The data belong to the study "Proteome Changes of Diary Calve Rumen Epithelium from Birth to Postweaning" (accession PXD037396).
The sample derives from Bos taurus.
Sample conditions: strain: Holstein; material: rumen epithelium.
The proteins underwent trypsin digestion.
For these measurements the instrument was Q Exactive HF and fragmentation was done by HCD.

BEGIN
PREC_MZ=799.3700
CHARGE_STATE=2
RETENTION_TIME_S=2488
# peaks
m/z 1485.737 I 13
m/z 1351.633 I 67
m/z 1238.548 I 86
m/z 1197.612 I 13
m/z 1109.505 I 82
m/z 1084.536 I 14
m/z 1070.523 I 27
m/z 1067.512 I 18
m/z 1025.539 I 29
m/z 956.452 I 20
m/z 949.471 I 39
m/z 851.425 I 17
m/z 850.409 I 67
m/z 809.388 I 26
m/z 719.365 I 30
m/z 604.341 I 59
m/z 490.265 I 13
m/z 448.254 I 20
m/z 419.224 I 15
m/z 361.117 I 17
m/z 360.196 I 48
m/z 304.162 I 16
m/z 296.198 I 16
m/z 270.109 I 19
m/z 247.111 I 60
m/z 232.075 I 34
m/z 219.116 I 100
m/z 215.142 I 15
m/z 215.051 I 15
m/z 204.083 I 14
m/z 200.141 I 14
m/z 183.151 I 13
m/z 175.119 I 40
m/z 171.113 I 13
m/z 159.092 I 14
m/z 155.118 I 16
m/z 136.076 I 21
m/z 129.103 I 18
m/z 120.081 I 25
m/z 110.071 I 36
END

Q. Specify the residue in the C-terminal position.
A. Arginine [R].

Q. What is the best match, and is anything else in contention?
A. M[+15.9949]VLEC[+57.0215]VMN[+0.9840]GVTATR (confident)

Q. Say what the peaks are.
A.
* 175.119 = y1
* 219.116 = a2
* 247.111 = b2
* 296.198 = b3-CH4SO
* 360.196 = b3
* 448.254 = y4
* 604.341 = y6
* 719.365 = y7
* 850.409 = y8
* 949.471 = y9
* 1109.505 = y10
* 1238.548 = y11
* 1351.633 = y12

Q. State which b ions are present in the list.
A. b2 and b3.

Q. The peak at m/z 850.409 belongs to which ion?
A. m/z 850.409: y8, the last 8 residues (MNGVTATR), charge 1+.